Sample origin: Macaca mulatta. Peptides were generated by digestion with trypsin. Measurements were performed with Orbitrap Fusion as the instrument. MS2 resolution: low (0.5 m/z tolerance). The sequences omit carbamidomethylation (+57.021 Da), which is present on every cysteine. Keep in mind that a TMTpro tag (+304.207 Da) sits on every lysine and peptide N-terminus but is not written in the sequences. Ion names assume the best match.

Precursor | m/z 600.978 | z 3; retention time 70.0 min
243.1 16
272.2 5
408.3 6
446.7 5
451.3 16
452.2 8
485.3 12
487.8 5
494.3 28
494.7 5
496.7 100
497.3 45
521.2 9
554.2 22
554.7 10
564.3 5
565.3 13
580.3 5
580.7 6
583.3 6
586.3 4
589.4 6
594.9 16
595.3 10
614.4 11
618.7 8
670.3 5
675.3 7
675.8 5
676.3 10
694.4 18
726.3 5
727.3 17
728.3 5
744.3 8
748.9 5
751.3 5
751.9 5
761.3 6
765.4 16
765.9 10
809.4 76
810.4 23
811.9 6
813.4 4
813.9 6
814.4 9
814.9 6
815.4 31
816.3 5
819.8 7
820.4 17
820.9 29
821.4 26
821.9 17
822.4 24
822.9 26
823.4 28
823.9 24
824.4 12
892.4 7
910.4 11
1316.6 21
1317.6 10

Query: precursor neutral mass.
The value is 1799.912 Da, the product of (m/z − 1.00728) and 3.

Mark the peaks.
y2 +PR 272.2
y4 +GR 485.3
y7 +GSD 744.3
y9^2+ +TF 496.7
y10^2+ +D 554.2
y11^2+ +E 618.7
y12^2+ +L 675.3
b2 +FL 565.3
b3 +E 694.4
b4 +D 809.4
b5 +T 910.4
b9 1316.6
b11^2+ +GR 765.4
b12^2+ +P 814.4
y5-NH3 583.3
y6-NH3 670.3
y7-H2O 726.3
y7-NH3 727.3
y9-H2O^2+ 487.8
b3-H2O 676.3
b5-H2O 892.4
y4^2+ or y7-H2O^3+ 243.1
parent-H2O^3+ 594.9
y7-NH3 iso1 728.3
b4 iso1 810.4
b9 iso1 1317.6

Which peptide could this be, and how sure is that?
  FLEDTFGSDGRPR, probability 99%

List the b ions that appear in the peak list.
b2, b3, b4, b5, b9, b11 and b12.